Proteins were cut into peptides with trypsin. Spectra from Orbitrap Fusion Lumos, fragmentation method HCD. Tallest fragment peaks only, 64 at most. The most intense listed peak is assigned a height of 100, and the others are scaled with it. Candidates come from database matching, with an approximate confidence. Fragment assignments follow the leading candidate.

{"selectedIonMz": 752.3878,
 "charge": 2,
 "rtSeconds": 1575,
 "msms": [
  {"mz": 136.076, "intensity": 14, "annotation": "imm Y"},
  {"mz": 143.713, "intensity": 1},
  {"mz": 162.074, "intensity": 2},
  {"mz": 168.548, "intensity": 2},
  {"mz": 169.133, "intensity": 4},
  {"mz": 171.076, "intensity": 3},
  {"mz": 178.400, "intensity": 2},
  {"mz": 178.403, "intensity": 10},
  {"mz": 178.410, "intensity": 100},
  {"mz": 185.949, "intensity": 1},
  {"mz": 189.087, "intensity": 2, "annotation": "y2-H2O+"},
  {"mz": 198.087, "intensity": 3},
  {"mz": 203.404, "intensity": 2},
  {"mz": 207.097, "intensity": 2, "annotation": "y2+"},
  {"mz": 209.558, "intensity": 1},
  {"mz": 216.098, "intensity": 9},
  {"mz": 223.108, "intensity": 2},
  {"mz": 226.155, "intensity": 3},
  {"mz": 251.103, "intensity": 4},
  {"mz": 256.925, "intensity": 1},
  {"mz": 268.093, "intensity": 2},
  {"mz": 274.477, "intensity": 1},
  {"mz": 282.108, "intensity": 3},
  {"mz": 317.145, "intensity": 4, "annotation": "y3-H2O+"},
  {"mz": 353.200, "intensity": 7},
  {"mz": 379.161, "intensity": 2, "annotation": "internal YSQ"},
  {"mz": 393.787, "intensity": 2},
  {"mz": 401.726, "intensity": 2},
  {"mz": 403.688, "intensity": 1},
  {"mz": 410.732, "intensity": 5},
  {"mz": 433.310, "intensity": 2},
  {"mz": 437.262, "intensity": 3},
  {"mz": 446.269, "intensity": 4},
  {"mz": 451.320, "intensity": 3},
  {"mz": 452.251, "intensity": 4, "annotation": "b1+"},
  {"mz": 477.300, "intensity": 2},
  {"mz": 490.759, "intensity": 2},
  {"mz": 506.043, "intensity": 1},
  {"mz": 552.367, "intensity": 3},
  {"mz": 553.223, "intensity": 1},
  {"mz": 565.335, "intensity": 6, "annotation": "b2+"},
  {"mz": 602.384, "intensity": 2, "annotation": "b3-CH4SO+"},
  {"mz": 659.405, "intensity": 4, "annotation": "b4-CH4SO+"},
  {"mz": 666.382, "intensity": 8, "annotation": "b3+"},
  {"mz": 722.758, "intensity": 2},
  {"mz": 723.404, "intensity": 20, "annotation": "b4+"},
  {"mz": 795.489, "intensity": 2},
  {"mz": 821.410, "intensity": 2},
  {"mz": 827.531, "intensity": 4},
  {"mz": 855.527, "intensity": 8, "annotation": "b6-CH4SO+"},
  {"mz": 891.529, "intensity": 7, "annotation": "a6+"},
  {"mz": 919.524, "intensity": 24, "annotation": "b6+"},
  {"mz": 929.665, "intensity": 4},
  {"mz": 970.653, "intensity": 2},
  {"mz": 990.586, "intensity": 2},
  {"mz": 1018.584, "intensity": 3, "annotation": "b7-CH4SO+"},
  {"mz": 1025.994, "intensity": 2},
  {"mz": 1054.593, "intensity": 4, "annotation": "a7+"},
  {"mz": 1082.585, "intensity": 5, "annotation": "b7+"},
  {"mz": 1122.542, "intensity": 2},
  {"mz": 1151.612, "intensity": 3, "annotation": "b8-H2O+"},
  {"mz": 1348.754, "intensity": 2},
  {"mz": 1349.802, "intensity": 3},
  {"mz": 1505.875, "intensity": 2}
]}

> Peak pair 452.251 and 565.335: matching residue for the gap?
Difference 113.084, in line with leucine or isoleucine (L/I) (residue mass 113.084).

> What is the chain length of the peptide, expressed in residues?
11 amino acid residues.

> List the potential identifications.
[TMTpro]-M[Oxidation]LTGPVYSQST (high)

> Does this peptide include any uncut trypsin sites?
Zero missed sites.

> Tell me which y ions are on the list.
y2.

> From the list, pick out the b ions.
b1, b2, b3, b4, b6 and b7.

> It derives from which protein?
Cullin-associated NEDD8-dissociated protein 1 (CAND1, Q86VP6), residues 778 to 788.